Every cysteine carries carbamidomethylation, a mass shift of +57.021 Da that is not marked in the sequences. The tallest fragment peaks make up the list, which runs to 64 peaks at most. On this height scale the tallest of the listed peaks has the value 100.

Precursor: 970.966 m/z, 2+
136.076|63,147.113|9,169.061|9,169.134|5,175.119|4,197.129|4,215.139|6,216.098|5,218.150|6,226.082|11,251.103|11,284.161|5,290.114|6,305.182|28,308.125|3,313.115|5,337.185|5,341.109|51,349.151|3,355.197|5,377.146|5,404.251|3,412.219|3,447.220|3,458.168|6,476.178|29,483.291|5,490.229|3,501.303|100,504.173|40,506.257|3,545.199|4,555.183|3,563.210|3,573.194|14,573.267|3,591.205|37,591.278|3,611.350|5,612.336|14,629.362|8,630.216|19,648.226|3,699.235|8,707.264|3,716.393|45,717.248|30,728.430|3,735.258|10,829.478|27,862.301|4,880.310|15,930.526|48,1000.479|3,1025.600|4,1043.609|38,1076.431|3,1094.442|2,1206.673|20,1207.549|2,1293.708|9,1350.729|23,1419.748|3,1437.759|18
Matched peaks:
  147.113 y1 +K
  218.150 y2 +A
  305.182 y3 +S
  404.251 y4 +V
  501.303 y5 +P
  629.362 y6 +Q
  716.393 y7 +S
  829.478 y8 +L
  930.526 y9 +T
  1043.609 y10 +L
  1206.673 y11 +Y
  1293.708 y12 +S
  1350.729 y13 +G
  1437.759 y14 +S
  169.061 b2 +AN(-17.03)
  226.082 b3 +G
  341.109 b4 +D
  504.173 b5 +Y
  591.205 b6 +S
  648.226 b7 +G
  735.258 b8 +S
  483.291 y5-H2O
  611.350 y6-H2O
  612.336 y6-NH3
  1025.600 y10-H2O
  1419.748 y14-H2O
  573.194 b6-H2O
  630.216 b7-H2O
  717.248 b8-H2O
  880.310 b9-H2O
  1094.442 b11-H2O
  313.115 a4
  476.178 a5
  563.210 a6
  707.264 a8
  169.134 internal PV-CO
  197.129 internal PV
  215.139 internal LT
  216.098 internal SQ
  251.103 internal YS
  284.161 internal PVS
  290.114 internal YSG-H2O
  308.125 internal YSG
  355.197 internal PVSA
  412.219 internal SQPV
  136.076 immonium Y
Peptide call: AN(-17.03)GDYSGSYLTLSQPVSAK (75%)
Observed mass: 1939.917 Da

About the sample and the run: The study's record names Homo sapiens and Mus musculus. Conditions of this sample: strain: C2 myotubes; material: myotube lysate pull-down eluate (gel band). Protein cleavage by trypsin. The measurements were made on Q Exactive. Where isotope peaks gave a fragment's charge, it was converted to its singly charged m/z.